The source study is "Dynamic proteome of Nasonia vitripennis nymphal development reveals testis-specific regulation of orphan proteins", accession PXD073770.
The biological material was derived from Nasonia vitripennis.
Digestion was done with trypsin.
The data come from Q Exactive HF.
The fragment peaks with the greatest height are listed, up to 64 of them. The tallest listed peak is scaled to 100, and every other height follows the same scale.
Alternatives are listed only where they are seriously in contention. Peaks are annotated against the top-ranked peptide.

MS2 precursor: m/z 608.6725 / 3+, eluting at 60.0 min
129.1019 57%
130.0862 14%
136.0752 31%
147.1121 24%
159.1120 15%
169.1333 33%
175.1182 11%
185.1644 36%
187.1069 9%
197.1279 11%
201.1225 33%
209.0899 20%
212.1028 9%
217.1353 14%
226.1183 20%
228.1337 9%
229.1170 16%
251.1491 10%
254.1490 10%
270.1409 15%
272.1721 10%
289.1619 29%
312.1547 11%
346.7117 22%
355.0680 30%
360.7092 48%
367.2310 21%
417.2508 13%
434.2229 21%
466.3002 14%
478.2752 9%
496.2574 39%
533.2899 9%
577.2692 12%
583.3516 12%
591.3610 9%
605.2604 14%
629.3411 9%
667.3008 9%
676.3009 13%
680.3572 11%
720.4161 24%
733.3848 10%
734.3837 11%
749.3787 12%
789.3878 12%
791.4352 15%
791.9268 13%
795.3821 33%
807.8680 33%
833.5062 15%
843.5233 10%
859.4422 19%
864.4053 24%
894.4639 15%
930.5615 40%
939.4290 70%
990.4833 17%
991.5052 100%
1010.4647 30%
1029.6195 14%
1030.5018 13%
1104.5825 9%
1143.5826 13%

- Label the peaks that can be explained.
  [(147.1121, "y1 +K"), (434.2229, "y4 +TAD"), (533.2899, "y5 +V"), (680.3572, "y6 +F"), (795.3821, "y7 +D"), (894.4639, "y8 +V"), (991.5052, "y9 +P"), (496.2574, "y9 2+"), (1104.5825, "y10 +L"), (791.4352, "y14 2+"), (583.3516, "b5"), (720.4161, "b6 +H"), (360.7092, "b6 2+"), (833.5062, "b7 +L"), (417.2508, "b7 2+"), (930.5615, "b8 +P"), (1029.6195, "b9 +V"), (129.1019, "y1-H2O"), (130.0862, "y1-NH3"), (733.3848, "y13-NH3 2+"), (226.1183, "b2-NH3"), (312.1547, "int PVD"), (478.2752, "int VQIH")]

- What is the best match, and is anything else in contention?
  NKVQIHLPVDFVTADK
Match confidence: very strong
Runners-up: n/a

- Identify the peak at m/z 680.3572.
  The peak at m/z 680.3572 is assigned to y6, which represents the last 6 residues (FVTADK), charge 1+.